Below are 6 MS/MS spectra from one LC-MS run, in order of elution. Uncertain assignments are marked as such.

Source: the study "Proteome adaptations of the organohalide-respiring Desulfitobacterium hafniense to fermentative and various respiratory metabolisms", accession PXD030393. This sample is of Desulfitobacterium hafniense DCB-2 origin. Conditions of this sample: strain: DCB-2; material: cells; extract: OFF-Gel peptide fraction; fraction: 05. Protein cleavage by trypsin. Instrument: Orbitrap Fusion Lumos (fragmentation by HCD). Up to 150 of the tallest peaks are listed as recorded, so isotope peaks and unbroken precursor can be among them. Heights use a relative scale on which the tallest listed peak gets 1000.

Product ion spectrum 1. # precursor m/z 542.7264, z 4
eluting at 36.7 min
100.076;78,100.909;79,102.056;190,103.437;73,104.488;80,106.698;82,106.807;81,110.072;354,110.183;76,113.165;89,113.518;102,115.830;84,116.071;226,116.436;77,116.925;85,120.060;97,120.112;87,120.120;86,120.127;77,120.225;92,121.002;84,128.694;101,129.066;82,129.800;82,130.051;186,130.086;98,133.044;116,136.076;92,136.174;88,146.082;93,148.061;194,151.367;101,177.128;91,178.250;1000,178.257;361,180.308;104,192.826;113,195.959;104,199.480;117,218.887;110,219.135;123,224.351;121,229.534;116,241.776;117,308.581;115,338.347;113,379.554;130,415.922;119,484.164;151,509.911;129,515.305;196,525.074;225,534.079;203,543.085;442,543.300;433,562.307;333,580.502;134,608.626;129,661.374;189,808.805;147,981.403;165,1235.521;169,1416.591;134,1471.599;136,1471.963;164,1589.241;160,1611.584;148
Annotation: none made
Match: unassigned
Precursor neutral mass: 2166.876 Da

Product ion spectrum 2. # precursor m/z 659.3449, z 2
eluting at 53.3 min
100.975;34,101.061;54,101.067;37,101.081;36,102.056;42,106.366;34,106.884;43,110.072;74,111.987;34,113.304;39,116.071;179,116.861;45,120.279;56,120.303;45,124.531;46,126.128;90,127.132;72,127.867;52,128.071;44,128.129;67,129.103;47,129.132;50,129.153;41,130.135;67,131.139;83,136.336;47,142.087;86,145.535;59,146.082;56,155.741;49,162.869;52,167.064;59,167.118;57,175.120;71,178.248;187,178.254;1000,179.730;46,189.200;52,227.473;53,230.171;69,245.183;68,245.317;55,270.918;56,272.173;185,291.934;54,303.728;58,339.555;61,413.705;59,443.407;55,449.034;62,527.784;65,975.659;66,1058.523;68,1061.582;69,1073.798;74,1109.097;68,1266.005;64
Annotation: none made
Match: none found
Precursor neutral mass: 1316.675 Da

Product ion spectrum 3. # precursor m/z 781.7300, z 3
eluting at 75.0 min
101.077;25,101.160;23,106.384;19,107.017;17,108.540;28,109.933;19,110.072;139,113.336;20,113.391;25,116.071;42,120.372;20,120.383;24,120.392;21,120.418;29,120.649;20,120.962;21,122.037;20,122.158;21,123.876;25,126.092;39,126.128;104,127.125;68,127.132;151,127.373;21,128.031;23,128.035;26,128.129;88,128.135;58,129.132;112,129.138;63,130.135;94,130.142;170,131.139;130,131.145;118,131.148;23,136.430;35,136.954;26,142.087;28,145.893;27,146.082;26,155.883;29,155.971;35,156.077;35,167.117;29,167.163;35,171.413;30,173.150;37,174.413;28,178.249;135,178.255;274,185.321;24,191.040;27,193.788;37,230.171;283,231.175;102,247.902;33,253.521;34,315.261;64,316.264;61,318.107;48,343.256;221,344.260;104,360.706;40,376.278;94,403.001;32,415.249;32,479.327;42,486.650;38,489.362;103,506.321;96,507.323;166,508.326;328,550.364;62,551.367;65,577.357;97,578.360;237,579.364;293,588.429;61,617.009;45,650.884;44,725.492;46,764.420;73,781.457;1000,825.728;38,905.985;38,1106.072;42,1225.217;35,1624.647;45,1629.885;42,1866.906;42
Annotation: none made
Match: unassigned
Precursor neutral mass: 2342.168 Da

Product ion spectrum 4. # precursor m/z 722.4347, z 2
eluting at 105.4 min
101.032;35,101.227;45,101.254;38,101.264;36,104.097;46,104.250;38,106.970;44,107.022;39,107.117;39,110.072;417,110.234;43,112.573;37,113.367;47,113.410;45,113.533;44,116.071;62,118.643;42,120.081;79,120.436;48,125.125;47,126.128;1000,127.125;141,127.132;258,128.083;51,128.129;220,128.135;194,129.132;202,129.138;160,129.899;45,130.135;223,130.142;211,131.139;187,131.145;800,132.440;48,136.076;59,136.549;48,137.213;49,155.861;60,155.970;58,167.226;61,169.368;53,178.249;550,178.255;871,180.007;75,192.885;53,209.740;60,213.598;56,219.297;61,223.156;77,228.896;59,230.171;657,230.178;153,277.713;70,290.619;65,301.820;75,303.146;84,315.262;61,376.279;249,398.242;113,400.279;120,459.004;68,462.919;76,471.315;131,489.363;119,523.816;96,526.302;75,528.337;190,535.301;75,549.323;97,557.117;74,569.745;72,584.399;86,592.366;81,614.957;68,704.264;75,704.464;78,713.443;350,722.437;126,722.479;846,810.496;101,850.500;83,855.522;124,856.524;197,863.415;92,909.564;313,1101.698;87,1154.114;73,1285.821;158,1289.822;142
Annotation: none made
Match: no reliable match
Precursor neutral mass: 1442.855 Da

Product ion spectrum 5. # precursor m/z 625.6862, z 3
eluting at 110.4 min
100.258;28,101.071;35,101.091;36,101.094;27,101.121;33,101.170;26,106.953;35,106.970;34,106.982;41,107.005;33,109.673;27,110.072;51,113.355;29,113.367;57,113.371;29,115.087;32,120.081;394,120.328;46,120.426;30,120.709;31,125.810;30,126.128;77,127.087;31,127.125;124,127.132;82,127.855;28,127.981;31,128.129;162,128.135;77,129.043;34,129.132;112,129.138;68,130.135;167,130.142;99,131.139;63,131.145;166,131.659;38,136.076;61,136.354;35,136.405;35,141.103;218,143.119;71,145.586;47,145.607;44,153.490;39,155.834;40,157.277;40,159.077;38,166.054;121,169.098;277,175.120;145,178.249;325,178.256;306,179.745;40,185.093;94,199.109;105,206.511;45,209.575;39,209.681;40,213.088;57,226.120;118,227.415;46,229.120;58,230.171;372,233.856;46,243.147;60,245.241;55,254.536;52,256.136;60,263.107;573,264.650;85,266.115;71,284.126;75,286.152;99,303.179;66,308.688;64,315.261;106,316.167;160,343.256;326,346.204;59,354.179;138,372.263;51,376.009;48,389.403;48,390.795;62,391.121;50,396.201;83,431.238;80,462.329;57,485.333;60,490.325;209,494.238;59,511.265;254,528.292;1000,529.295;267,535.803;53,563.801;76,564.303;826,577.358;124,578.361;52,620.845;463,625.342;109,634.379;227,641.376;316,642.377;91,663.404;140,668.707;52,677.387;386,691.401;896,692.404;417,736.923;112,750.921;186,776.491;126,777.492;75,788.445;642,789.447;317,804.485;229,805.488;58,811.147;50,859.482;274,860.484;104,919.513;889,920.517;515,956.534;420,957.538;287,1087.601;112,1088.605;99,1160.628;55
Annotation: none made
Match: no reliable match
Precursor neutral mass: 1874.037 Da

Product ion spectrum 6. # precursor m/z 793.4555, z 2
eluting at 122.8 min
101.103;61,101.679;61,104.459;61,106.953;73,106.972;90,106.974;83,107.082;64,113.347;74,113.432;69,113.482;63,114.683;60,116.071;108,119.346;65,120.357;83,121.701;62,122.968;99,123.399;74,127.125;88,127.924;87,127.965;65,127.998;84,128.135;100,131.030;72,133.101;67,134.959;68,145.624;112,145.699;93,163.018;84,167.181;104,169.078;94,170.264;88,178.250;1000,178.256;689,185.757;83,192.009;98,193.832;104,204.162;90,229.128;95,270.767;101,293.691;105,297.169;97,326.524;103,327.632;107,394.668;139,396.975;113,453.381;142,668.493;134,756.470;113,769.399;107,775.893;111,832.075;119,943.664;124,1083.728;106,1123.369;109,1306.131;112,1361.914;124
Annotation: none made
Match: not identified
Precursor neutral mass: 1584.896 Da